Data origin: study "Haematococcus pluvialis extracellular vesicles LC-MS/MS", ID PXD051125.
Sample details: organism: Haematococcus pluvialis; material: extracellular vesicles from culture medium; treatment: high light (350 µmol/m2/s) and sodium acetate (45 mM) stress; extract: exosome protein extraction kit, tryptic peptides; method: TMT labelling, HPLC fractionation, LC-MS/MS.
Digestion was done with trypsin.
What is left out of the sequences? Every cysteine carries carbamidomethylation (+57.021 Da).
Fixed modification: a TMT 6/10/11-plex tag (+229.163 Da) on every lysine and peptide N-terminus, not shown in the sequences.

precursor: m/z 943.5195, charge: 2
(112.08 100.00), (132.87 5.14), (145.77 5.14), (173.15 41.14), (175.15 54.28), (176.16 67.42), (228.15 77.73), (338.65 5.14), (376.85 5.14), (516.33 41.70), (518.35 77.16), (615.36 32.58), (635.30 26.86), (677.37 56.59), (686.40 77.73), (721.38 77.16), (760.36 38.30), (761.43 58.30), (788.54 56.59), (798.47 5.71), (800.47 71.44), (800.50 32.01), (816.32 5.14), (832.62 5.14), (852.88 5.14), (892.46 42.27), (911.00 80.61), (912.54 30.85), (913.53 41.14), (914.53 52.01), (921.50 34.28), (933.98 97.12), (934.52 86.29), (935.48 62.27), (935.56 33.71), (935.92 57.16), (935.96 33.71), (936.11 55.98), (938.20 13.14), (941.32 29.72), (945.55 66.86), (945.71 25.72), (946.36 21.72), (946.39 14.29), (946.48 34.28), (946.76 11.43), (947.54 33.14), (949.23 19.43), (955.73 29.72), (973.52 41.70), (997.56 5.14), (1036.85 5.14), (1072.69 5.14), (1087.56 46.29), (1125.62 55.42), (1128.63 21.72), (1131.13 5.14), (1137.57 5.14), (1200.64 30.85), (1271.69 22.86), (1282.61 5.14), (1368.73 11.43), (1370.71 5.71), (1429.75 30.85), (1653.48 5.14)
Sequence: QVSAALNPDNEAAK
Match probability: 98%
PTMs: only the fixed ones; Formula: C75[13C]8H138N20[15N]2O27; Backbone bonds with an ion: 7 of 13; Protein: Uncharacterized protein (HaLaN_10524, A0A699YW86); Observed mass: 1885.024 Da
Labelled peaks:
mz,ion
516.33,a3
518.35,y3
615.36,b4
686.40,b5
761.43,y5
913.53,b7
934.52,parent-H2O^2
973.52,y7
1087.56,y8
1125.62,b9
1200.64,y9
1271.69,y10
1429.75,y12